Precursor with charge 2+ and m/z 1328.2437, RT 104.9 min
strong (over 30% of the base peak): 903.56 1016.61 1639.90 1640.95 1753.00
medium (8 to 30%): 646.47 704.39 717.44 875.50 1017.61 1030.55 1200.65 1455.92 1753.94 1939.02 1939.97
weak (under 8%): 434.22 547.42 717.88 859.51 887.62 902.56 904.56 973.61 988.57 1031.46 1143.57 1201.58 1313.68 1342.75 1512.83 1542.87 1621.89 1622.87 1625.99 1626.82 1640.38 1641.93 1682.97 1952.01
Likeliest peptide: (tmtpro)-ELVAWLPTQLGLGPGDVVAYPR
Confidence: confident, 99%
PTMs: a TMTpro tag on the N-terminus; Molecular formula: C118[13C]7H196N28[15N]2O33; Calculated monoisotopic mass: 2654.4757 Da; Precursor mass error: -1.1 ppm; Matched intensity: 89%; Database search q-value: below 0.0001; Protein's organism: Streptomyces formicae
Identified fragments:
m/z 704.39: y6
m/z 973.61: y9
m/z 1030.55: y10
m/z 1143.57: y11
m/z 1200.65: y12
m/z 1313.68: y13
m/z 1542.87: y15
m/z 1639.90: y16
m/z 1753.00: y17
m/z 1939.02: y18
m/z 434.22: b1
m/z 547.42: b2
m/z 646.47: b3
m/z 717.44: b4
m/z 903.56: b5
m/z 1016.61: b6
m/z 1342.75: b9
m/z 1455.92: b10
m/z 1512.83: b11
m/z 1625.99: b12
m/z 1682.97: b13
m/z 1952.01: b16
m/z 859.51: y8-NH3
m/z 1621.89: y16-H2O
m/z 875.50: a5
m/z 988.57: a6
m/z 904.56: b5 isotope
m/z 1017.61: b6 isotope
m/z 1031.46: y10 isotope
m/z 1201.58: y12 isotope
m/z 1626.82: b12 isotope
m/z 1753.94: y17 isotope
m/z 1939.97: y18 isotope

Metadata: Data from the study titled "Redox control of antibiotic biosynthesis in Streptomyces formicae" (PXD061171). The biological source of the sample is Streptomyces formicae. Conditions of this sample: material: whole-cell biomass; medium: SFM agar; time: 5 days growth. Proteins were proteolysed with trypsin. Mass spectrometer: Orbitrap Eclipse. Fragmentation method: CID. Fragment tolerance: 0.5 m/z.